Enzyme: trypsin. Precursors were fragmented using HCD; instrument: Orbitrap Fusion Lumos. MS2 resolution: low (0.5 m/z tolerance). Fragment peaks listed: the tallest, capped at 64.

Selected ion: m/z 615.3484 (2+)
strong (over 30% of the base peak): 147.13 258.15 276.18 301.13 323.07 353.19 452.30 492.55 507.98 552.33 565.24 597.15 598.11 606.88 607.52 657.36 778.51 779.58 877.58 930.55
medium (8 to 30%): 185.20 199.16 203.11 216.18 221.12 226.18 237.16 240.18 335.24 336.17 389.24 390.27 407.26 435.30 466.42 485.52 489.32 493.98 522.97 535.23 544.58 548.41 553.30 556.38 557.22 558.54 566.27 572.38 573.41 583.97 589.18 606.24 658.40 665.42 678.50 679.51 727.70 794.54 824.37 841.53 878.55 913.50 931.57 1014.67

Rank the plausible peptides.
- TNHVLIYIEK | 0.99

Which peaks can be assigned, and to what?
147.13 y1; 199.16 b2-17; 216.18 b2; 276.18 y2; 335.24 b3-18; 336.17 b3-17; 353.19 b3; 389.24 y3; 435.30 b4-17; 452.30 b4; 507.98 y8(2+); 548.41 b5-17; 552.33 y4; 553.30 y4 isotope; 565.24 b5 or y9(2+); 606.24 precursor-18(2+); 665.42 y5; 678.50 b6; 778.51 y6; 779.58 y6 isotope; 824.37 b7-17; 841.53 b7; 877.58 y7; 878.55 y7 isotope; 1014.67 y8

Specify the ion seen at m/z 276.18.
It is y2 at m/z 276.18: the last 2 residues (EK), charge 1+.

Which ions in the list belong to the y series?
y1, y2, y3, y4, y5, y6, y7 and y8.

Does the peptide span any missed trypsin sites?
No missed cleavages.